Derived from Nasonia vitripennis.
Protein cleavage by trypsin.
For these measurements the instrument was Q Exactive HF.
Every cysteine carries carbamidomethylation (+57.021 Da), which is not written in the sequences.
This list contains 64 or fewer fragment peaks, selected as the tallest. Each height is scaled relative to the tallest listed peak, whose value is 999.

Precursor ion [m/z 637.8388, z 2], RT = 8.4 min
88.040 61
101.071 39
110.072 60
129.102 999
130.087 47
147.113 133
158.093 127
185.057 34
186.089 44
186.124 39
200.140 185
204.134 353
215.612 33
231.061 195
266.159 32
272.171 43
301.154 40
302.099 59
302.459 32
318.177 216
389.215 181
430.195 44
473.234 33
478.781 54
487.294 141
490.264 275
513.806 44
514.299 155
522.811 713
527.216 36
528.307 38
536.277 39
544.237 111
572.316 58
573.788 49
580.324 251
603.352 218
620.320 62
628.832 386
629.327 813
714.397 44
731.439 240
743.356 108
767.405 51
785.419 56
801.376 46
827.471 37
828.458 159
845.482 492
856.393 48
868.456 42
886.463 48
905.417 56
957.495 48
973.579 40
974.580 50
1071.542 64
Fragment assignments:
- y1 +K, 147.113
- y2 +G, 204.134
- y3 +N, 318.177
- y4 +A, 389.215
- y5 +T, 490.264
- y6 +L, 603.352
- y7 +K, 731.439
- y8 +N, 845.482
- y9 +K, 973.579
- y9^2, 487.294
- y10^2 +A, 522.811
- y11^2 +D, 580.324
- b2 +DD, 231.061
- b3 +A, 302.099
- b4 +K, 430.195
- b5 +N, 544.237
- b7 +KL, 785.419
- b8 +T, 886.463
- b9 +A, 957.495
- b10 +N, 1071.542
- b10^2, 536.277
- y1-18, 129.102
- y1-17, 130.087
- y2-18, 186.124
- y3-17, 301.154
- y5-17, 473.234
- y8-18, 827.471
- y8-17, 828.458
- y9-17^2, 478.781
- y10-18^2, 513.806
- y10-17^2, 514.299
- b5-17, 527.216
- b7-18, 767.405
- b8-18, 868.456
- a1, 88.040
- precursor-18^2, 628.832
- precursor-17^2, 629.327
- internal-AN-28, 158.093
- internal-AN, 186.089
- internal-AK, 200.140
Match: DDAKNKLTANGK [0.99]
Modified residues: none
Theoretical neutral mass: 1273.6626 Da
Precursor error: +0.3 ppm
Explained intensity: 90%
Species: Nasonia vitripennis
Neutral mass: 1273.663 Da
Order taken from the database: none